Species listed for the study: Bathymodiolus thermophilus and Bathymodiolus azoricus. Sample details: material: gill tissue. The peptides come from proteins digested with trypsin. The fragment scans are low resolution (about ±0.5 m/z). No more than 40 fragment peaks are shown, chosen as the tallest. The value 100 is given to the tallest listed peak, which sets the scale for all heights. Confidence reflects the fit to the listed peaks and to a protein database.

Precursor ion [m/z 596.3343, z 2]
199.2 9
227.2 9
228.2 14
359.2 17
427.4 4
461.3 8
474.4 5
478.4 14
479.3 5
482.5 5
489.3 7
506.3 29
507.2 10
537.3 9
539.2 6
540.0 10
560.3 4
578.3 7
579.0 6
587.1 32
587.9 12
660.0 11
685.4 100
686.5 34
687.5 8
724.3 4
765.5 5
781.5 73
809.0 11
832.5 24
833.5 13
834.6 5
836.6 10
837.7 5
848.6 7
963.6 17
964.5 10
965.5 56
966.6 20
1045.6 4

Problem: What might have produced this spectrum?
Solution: LIEADLGYGIK
How sure: confident, 99%

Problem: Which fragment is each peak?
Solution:
m/z 199.2: a2
m/z 227.2: b2
m/z 427.4: b4
m/z 474.4: y9-H2O²⁺
m/z 537.3: y5
m/z 540.0: y10²⁺
m/z 587.1: parent-H2O²⁺
m/z 765.5: y7
m/z 836.6: y8
m/z 837.7: y8+i
m/z 965.5: y9
m/z 966.6: y9+i
m/z 1045.6: b10

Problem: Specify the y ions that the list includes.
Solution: y5, y7, y8, y9 and y10.

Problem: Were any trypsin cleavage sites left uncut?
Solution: Zero missed sites.